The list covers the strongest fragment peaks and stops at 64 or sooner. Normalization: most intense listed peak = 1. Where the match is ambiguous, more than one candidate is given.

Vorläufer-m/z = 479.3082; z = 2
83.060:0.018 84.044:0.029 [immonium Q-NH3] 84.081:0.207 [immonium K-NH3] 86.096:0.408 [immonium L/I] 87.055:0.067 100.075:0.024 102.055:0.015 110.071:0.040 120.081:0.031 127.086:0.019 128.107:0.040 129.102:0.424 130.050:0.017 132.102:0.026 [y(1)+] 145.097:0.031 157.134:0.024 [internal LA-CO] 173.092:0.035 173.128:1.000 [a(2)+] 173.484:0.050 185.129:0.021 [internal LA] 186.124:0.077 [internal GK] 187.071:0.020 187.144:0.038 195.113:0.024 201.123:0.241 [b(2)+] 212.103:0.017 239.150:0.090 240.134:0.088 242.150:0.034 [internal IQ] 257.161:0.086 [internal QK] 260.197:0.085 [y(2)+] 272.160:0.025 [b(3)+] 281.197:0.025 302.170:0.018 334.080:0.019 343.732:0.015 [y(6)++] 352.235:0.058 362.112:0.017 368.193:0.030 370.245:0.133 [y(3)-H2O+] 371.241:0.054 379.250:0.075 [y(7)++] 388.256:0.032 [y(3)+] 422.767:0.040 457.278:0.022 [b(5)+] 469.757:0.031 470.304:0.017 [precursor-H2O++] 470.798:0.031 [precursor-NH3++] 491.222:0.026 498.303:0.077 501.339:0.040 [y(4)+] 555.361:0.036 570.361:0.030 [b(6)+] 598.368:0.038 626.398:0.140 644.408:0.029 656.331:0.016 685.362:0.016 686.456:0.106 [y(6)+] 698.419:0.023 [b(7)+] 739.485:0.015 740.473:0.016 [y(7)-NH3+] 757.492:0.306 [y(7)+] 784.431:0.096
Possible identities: {"SLAGKIQKL": "very high, 99%"}
Modifications: none; Mass error: -0.0 ppm; Protein: Alpha-1,3-mannosyl-glycoprotein 4-beta-N-acetylglucosaminyltransferase B (MGAT4B, Q9UQ53); Position in protein: 374-382; Protein's organism: Homo sapiens

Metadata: The biological material was derived from Homo sapiens. Sample preparation did not include digestion with a protease. Mass spectrometer: Orbitrap Fusion. Fragmentation method: HCD.